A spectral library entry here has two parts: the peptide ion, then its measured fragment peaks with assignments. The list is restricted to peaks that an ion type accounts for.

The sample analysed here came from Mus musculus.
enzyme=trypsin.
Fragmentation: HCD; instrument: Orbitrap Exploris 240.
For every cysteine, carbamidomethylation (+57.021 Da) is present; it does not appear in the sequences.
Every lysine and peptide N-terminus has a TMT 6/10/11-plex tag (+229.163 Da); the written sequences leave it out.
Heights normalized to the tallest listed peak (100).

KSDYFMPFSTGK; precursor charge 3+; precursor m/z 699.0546
	136.075 100 imm. Y
	120.081 84 imm. F
	230.170 46 intact tag
	395.247 26 b3^2
	865.497 24 y6
	550.312 24 b5^2
	376.275 19 y1
	621.377 15 y4
	476.778 12 b4^2
	615.832 11 b6^2
	433.296 9 y2
	768.444 9 y5
	534.344 8 y3
	1099.617 7 b5
	789.486 7 b3
	1071.621 6 a5
	952.547 6 b4
	1230.657 4 b6
Confidence: almost certain, 99%

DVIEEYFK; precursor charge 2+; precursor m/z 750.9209
	230.169 100 intact tag
	120.080 86 imm. F
	376.275 83 y1
	815.436 50 b5
	345.196 50 b1
	686.395 40 b4
	444.264 38 b2
	557.348 28 b3
	978.499 23 b6
	944.490 22 y5
	523.342 21 y2
	416.269 19 a2
	1057.574 19 y6
	1156.642 11 y7
	136.075 11 imm. Y
	1125.566 10 b7
	787.438 9 a5
	950.503 7 a6
	529.352 6 a3
	658.395 6 a4
	926.480 4 y5-H2O
Confidence: almost certain, 99%